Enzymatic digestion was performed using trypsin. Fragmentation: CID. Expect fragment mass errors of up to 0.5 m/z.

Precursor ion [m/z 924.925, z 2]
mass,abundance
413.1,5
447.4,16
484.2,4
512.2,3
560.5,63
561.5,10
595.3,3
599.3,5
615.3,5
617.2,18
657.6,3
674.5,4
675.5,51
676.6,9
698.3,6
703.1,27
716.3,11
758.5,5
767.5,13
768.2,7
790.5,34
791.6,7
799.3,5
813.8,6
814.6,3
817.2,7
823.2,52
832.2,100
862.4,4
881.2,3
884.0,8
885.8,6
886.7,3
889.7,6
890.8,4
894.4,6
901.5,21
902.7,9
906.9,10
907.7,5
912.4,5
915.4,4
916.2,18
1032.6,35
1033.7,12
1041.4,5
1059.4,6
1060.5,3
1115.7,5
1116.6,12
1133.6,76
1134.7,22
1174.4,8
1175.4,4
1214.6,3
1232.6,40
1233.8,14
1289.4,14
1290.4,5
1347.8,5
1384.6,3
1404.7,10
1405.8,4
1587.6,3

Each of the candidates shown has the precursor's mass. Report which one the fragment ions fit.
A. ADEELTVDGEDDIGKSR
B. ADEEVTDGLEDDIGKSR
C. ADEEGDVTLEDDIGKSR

Which one? C, ADEEGDVTLEDDIGKSR.

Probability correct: 0.99
Ions assigned: 447.4: y4, 484.2: b5-H2O, 560.5: y5, 561.5: y5 M+1, 599.3: b6-H2O, 617.2: b6, 657.6: y6-H2O, 674.5: y12++, 675.5: y6, 676.6: y6 M+1, 698.3: b7-H2O, 703.1: y13++, 716.3: b7, 767.5: y14++, 790.5: y7, 791.6: y7 M+1, 799.3: b8-H2O, 817.2: b8, 823.2: y15-H2O++, 832.2: y15++, 889.7: y16++, 901.5: y8-H2O, 902.7: y8-H2O M+1, 912.4: b9-H2O, 916.2: precursor-H2O++, 1032.6: y9, 1033.7: y9 M+1, 1041.4: b10-H2O, 1059.4: b10, 1060.5: b10 M+1, 1115.7: y10-H2O, 1116.6: y10-NH3, 1133.6: y10, 1134.7: y10 M+1, 1174.4: b11, 1175.4: b11 M+1, 1214.6: y11-H2O, 1232.6: y11, 1233.8: y11 M+1, 1289.4: b12, 1290.4: b12 M+1, 1347.8: y12, 1384.6: b13-H2O, 1404.7: y13, 1405.8: y13 M+1, 1587.6: b15